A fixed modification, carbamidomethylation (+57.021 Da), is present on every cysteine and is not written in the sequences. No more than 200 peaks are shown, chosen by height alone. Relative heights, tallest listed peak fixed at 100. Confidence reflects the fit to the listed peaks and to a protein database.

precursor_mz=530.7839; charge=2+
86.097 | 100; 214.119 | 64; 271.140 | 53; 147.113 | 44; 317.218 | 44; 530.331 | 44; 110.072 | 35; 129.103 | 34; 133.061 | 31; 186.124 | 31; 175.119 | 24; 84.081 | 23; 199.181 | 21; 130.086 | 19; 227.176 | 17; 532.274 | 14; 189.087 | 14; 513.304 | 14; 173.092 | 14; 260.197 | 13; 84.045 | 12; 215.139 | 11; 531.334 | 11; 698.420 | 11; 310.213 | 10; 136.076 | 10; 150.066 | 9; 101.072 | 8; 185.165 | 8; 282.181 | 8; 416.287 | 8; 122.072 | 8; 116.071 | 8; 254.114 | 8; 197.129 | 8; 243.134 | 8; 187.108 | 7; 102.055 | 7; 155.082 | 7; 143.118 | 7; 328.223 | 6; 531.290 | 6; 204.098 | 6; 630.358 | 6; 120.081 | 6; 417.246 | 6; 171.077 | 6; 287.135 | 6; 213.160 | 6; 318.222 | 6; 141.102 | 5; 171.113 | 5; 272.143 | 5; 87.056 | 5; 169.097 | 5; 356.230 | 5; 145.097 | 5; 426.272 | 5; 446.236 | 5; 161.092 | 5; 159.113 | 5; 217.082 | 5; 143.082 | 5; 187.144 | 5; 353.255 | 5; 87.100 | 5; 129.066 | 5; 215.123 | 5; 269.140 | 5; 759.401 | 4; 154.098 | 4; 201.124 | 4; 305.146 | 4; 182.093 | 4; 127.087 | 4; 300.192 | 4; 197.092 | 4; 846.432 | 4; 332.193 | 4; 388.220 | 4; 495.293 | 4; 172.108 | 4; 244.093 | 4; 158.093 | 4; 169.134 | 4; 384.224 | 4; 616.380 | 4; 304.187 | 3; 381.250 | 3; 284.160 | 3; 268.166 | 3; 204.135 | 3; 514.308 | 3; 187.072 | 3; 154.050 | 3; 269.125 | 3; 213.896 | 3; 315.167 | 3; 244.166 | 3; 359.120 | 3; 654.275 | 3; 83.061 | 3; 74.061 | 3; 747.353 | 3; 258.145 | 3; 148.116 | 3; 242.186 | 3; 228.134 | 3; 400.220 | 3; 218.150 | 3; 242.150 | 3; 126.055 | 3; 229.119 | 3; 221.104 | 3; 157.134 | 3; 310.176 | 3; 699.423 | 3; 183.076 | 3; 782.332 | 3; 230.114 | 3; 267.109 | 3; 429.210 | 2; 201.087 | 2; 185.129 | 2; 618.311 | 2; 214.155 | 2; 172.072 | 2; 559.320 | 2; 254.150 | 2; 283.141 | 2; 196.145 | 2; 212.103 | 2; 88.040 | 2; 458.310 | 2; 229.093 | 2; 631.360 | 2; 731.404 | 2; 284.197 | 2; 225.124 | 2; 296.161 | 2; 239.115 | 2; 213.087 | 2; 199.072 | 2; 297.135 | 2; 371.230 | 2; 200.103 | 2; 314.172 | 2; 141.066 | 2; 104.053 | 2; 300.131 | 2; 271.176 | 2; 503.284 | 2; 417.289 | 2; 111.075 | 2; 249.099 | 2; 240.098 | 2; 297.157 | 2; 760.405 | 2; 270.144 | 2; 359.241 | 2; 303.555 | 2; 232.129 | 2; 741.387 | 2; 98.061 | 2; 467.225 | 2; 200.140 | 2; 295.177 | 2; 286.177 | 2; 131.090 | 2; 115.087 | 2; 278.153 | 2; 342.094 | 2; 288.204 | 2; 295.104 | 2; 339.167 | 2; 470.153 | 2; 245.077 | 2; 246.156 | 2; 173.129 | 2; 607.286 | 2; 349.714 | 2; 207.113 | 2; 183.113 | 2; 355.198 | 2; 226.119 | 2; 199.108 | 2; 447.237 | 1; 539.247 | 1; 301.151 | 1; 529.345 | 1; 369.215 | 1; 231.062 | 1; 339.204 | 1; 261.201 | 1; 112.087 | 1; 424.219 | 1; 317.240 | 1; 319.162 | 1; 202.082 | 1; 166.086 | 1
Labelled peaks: 147.113 is y1 +K, 218.150 is y2 +A, 332.193 is y3 +N, 446.236 is y4 +N, 559.320 is y5 +I, 630.358 is y6 +A, 759.401 is y7 +E, 189.087 is b2 +ST, 129.103 is y1-H2O, 130.086 is y1-NH3, 200.140 is y2-H2O, 201.124 is y2-NH3, 315.167 is y3-NH3, 429.210 is y4-NH3, 741.387 is y7-H2O, 171.077 is b2-H2O, 284.160 is b3-H2O, 161.092 is a2, 296.161 is internal IEA-H2O, 300.131 is internal NNA, 314.172 is internal IEA, 74.061 is imm. T, 84.045 is imm. E-H2O, 84.081 is imm. K-NH3, 86.097 is imm. L/I, 87.056 is imm. N, 102.055 is imm. E, 87.100 is imm. L/I 13C, 131.090 is y1-NH3 13C, 148.116 is y1 13C, 447.237 is y4 13C, 631.360 is y6 13C, 760.405 is y7 13C
Proposed peptide: STIEAINNAK
How sure: 99%
Modified residues: none
Formula: C44H77N13O17
Calculated mass: 1059.5560 Da
Explained intensity: 26%
Bond coverage: 8 of 9
Species: Staphylococcus aureus
Observed mass: 1059.553 Da
Stretches of unproven order: S1-T2

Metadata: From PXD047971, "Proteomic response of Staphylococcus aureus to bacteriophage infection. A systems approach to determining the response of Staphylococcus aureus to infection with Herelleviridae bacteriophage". The sample was prepared from Staphylococcus aureus. Experimental condition: strain: SA191REV (sequence type 239); material: cells; medium: LB. Digestion: trypsin. These spectra were measured on Q Exactive HF.